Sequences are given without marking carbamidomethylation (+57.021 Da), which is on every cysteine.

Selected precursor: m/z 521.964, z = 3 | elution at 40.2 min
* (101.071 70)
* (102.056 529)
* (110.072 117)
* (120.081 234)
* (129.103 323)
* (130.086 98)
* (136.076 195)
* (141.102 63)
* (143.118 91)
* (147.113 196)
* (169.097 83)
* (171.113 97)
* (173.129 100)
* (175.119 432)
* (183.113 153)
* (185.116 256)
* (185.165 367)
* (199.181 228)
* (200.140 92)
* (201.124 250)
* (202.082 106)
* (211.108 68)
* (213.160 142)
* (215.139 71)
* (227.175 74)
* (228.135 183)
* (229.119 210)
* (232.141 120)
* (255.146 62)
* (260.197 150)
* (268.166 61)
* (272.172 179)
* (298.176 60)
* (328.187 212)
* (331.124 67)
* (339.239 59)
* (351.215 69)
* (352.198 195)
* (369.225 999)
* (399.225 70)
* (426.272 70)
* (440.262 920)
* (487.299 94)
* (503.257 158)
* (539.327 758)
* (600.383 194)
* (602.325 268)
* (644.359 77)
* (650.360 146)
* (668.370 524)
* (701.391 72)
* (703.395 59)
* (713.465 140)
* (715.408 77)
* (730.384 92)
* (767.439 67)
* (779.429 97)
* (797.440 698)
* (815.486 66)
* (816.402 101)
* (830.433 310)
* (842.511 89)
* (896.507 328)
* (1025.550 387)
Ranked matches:
1) KPLSLEEVEVAPPR (secure)
Modified residues: none
Formula: C70H118N18O22
Monoisotopic mass: 1562.8668 Da
Share of listed intensity explained: 64%
Specificity: one end was not made by the enzyme
Order not fixed by the main ion series: K1-L3, L5-E7
Explained peaks:
102.056	imm E
141.102	AP-28 internal
143.118	VA-28 internal
169.097	AP internal
171.113	VA internal
173.129	LS-28 internal
175.119	y1
183.113	LS-18 internal
185.116	y3^2
201.124	LS internal
211.108	EV-18 internal
229.119	EV internal
255.146	y2-17
268.166	VAP internal
272.172	y2
298.176	PLS internal
328.187	VEV internal
339.239	b3
351.215	y3-18
352.198	y3-17
369.225	y3
399.225	b7^2
426.272	b4
440.262	y4
539.327	y5
650.360	y6-18
668.370	y6
767.439	y7
779.429	b7-18
797.440	b7
896.507	b8
1025.550	b9

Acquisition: Digested with trypsin. Instrument | Q Exactive HF.